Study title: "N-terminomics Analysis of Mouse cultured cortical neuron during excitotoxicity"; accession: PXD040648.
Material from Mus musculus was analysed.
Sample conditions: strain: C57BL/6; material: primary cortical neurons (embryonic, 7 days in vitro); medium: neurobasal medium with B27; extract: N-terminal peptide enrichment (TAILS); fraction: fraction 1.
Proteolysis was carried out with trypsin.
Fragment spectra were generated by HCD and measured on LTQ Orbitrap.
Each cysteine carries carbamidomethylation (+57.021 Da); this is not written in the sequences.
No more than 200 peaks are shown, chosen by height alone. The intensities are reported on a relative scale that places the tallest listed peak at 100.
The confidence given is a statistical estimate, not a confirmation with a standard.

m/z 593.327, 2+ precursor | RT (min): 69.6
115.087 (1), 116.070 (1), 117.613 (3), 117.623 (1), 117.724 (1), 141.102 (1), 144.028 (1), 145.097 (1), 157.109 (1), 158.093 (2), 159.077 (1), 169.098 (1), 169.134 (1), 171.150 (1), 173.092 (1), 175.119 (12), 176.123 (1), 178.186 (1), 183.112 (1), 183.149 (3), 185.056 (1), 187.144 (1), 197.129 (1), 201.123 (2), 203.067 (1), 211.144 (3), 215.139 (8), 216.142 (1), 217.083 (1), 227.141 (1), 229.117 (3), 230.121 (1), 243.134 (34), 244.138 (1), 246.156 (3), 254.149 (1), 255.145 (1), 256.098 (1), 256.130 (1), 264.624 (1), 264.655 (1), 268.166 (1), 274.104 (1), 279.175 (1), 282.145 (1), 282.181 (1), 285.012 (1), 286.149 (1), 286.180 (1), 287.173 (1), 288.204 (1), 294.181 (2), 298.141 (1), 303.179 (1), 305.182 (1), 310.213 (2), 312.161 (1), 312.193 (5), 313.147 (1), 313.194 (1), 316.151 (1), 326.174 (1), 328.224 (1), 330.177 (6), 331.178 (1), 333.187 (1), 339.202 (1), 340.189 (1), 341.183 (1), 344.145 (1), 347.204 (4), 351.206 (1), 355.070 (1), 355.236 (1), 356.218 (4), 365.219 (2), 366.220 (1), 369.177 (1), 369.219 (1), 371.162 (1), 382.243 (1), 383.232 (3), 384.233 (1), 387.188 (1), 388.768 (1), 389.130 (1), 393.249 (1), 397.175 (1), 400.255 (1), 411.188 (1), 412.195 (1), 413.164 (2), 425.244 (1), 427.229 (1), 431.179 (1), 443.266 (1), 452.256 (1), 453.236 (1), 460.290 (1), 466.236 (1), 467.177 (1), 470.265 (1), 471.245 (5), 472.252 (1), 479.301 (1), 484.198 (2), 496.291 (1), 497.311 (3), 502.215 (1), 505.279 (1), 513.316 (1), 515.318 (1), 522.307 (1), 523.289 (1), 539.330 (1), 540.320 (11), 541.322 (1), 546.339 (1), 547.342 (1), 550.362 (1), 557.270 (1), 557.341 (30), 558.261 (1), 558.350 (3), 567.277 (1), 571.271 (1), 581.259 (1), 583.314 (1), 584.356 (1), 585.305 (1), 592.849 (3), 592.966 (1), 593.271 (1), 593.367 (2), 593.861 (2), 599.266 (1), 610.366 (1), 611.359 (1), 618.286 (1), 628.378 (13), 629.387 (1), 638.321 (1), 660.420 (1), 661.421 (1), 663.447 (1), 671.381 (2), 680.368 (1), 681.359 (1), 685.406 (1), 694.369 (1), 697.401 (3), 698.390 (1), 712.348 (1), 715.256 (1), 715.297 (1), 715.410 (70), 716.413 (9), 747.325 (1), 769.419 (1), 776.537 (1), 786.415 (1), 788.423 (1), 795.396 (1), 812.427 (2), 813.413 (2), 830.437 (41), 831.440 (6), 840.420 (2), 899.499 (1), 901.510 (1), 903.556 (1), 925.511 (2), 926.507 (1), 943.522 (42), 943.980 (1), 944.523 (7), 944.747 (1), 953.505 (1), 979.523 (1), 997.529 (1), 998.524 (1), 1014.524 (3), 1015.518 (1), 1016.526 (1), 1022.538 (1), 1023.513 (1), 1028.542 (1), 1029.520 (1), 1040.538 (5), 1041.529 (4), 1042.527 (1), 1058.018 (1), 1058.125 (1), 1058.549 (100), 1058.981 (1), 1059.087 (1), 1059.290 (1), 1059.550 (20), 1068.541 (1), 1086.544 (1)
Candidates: unidentified
Observed mass: 1184.639 Da